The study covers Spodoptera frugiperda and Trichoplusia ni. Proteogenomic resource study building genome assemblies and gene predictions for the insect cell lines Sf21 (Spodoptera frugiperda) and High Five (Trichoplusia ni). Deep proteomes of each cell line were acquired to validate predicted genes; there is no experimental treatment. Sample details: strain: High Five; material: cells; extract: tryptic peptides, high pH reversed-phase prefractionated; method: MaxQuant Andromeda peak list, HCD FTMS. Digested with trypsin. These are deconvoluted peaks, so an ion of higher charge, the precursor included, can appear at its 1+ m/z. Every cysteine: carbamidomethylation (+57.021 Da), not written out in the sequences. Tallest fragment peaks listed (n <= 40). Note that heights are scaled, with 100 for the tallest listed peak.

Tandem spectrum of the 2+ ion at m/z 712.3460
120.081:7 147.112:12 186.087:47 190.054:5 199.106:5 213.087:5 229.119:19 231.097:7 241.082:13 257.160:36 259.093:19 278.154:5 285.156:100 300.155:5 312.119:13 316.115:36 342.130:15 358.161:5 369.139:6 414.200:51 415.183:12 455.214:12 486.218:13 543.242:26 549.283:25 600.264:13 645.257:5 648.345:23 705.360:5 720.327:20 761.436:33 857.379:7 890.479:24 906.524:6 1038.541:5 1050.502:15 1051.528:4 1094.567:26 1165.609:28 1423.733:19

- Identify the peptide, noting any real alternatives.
  EEAGFELVSWTR, probability 99%

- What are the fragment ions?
  761.44 -> y6, 1165.61 -> y10, 1094.57 -> y9, 549.28 -> y4, 890.48 -> y7, 648.35 -> y5, 259.09 -> b2, 241.08 -> b2-H2O, 312.12 -> b3-H2O, 231.10 -> a2, 120.08 -> imm. F, 369.14 -> b4-H2O, 645.26 -> b6-H2O

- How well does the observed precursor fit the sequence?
  Against the calculated m/z of 712.3462, the error is -0.3 ppm.

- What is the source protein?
  Protein-L-histidine N-pros-methyltransferase (LOC118272385, A0A9R0ETR3, Spodoptera frugiperda), residues 296 to 307 (not unique: other genes encoding it, 2).

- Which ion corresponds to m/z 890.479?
  At m/z 890.479 the ion is y7, which denotes the last 7 residues (ELVSWTR), charge 1+.

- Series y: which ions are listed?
  y4, y5, y6, y7, y9 and y10.